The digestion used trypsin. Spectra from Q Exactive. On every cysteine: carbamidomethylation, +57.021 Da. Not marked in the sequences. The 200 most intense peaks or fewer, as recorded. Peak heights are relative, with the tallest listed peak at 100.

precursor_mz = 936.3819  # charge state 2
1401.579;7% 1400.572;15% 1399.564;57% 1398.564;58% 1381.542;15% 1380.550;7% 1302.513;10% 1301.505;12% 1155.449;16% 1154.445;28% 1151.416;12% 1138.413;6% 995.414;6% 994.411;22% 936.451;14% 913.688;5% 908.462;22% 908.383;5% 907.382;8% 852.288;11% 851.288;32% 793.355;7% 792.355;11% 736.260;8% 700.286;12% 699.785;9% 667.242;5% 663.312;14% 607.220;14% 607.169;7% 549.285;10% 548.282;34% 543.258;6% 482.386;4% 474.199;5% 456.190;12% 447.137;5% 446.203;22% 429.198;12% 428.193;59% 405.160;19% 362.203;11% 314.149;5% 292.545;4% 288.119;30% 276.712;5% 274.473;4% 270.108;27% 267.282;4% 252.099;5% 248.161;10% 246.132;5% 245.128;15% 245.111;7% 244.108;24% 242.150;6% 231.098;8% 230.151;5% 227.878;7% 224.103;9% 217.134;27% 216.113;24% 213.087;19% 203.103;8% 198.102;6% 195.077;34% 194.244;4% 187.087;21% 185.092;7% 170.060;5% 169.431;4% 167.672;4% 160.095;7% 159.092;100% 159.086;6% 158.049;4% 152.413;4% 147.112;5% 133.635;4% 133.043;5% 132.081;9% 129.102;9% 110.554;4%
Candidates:
* ETGWPFCSDEDWNTK [0.99]
Mods: only the fixed ones
Formula: C82H110N20O29S
Calculated monoisotopic mass: 1870.7468 Da
Matched intensity: 69%
Precursor neutral mass: 1870.749 Da
Order not fixed by the main ion series: E1-T2
Matched peaks:
- y1-H2O, 129.102
- imm(C(cam)), 133.043
- y1, 147.112
- imm(W), 159.092
- imm(W) M+1, 160.095
- a2, 203.103
- b2-H2O, 213.087
- internal-GW-CO, 216.113
- internal-PF-CO, 217.134
- y2-H2O, 230.151
- b2, 231.098
- internal-GW, 244.108
- internal-GW M+1, 245.111
- internal-PF, 245.128
- internal-PF M+1, 246.132
- y2, 248.161
- b3-H2O, 270.108
- b3, 288.119
- y3, 362.203
- internal-PFC, 405.160
- a4, 446.203
- internal-SDED, 447.137
- b4-H2O, 456.190
- b4, 474.199
- y4, 548.282
- y4 M+1, 549.285
- internal-PFCSD, 607.220
- y5, 663.312
- y11++, 699.785
- y11++ M+1, 700.286
- internal-PFCSDE, 736.260
- y6, 792.355
- y6 M+1, 793.355
- y7, 907.382
- y7 M+1, 908.383
- y8, 994.411
- y8 M+1, 995.414
- y9, 1154.445
- y9 M+1, 1155.449
- y10, 1301.505
- y10 M+1, 1302.513
- y11-H2O, 1380.550
- y11-NH3, 1381.542
- y11, 1398.564
- y11 M+1, 1399.564
- y11 M+2, 1400.572
- y11 M+3, 1401.579